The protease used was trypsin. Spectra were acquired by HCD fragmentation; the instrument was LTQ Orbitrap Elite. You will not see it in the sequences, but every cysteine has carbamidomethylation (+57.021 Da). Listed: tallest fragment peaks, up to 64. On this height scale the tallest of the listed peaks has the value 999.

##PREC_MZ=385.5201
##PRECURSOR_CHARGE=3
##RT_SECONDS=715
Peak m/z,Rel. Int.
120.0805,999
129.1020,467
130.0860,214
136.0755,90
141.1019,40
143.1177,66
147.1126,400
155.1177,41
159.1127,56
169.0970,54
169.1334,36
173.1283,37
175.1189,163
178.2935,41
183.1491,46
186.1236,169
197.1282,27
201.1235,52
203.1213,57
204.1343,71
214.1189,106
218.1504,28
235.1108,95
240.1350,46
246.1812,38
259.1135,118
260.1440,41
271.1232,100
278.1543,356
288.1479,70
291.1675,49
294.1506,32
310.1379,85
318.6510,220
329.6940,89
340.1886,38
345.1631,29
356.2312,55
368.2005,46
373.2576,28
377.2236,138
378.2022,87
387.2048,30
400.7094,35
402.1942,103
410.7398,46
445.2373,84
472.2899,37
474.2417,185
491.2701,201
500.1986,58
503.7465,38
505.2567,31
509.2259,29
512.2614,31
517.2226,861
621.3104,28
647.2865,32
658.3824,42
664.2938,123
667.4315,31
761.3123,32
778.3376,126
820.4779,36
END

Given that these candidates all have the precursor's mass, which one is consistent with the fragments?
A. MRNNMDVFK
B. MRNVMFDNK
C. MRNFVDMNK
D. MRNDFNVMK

D (MRNDFNVMK). Matched b and y ion counts: 6 for A, 4 for B, 4 for C and 11 for D.

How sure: high, 99%
Fragment matches:
147.1126: y1
278.1543: y2
377.2236: y3
491.2701: y4
512.2614: y8(2+)
288.1479: b2
402.1942: b3
517.2226: b4
259.1135: b4(2+)
664.2938: b5
778.3376: b6
129.1020: y1-H2O
130.0860: y1-NH3
260.1440: y2-H2O
474.2417: y4-NH3
621.3104: y5-NH3
503.7465: y8-NH3(2+)
271.1232: b2-NH3
500.1986: b4-NH3
761.3123: b6-NH3
186.1236: internal NV-CO
214.1189: internal NV
345.1631: internal NVM
120.0805: imm. F